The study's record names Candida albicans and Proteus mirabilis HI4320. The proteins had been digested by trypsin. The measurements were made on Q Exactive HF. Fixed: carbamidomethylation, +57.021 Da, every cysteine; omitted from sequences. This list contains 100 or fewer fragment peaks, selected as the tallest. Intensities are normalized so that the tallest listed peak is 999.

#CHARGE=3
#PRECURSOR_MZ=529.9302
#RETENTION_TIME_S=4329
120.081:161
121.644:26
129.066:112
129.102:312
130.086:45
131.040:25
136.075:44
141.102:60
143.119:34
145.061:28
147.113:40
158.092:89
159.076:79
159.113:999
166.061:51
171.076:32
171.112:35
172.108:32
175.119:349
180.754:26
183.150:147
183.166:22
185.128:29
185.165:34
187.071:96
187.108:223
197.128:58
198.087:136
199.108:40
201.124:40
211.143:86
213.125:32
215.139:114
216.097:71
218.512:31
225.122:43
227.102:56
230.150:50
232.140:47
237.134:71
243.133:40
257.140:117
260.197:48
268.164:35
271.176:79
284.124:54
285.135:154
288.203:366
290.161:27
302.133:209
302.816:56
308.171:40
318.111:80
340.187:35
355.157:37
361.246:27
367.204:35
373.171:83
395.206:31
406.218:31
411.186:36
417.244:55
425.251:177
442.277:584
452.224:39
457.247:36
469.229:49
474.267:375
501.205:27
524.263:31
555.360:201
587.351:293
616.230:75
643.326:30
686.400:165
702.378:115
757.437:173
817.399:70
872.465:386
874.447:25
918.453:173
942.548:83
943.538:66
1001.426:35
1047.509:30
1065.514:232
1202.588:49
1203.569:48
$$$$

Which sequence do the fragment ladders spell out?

A precursor at m/z 529.9302 with charge 3+ means a neutral mass of 1586.769 Da.

y series from the C-terminal end, starting value H2O + H+ (19.018):
y1 175.119: +156.101 = R
y2 288.203: +113.084 = L/I
y3 417.244: +129.041 = E
y4 474.267: +57.023 = G
y5 587.351: +113.084 = L/I
y6 702.378: +115.027 = D
y7 817.399: +115.021 = D
y8 918.453: +101.054 = T
y9 1065.514: +147.061 = F
y10 1202.588: +137.074 = H
Subtract the last y ion from the whole peptide (MH+): 385.19 = residues not identified by this step

The b ladder begins at 1.007 (a proton) and is read from the N-terminus:
b(n) 129.066: +128.059 = maybe Q, or A + G; order not shown
b(n) 216.097: +87.031 = S
b(n) 1001.426: +785.329 = residues not identified by this step

Between the cleavages of b 216.097 and y 1202.588, by the precursor mass: 170.10 = maybe A + V, or G + L/I; order not shown

These singly charged ions give only part of the sequence: <gap 128.059>S<gap 170.10>HFTDDLGELR. I and L are not distinguished.

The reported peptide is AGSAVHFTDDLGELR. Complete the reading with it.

- AG: calculated 128.059, observed 128.059
- AV: calculated 170.106, observed 170.10
Calculated mass 1586.769 Da; observed 1586.769 Da.

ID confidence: 99%
Fragment annotation: 474.267 = y4, 288.203 = y2, 175.119 = y1, 587.351 = y5, 1065.514 = y9, 918.453 = y8, 120.081 = immonium F, 198.087 = b3-H2O, 702.378 = y6, 129.066 = b2, 158.092 = y1-NH3, 271.176 = y2-NH3, 216.097 = b3, 817.399 = y7, 417.244 = y3, 1202.588 = y10, 308.171 = AVH internal, 1001.426 = b10, 395.206 = SAVH internal, 1047.509 = y9-H2O, 501.205 = HFTD internal
Likely co-fragmented peptide: SVDAMIPIGR, 2+, precursor 529.79. Ions: 187.108 = b2, 232.140 = y2, 302.133 = b3, 373.171 = b4, 442.277 = y4, 555.360 = y5, 686.400 = y6, 757.437 = y7, 872.465 = y8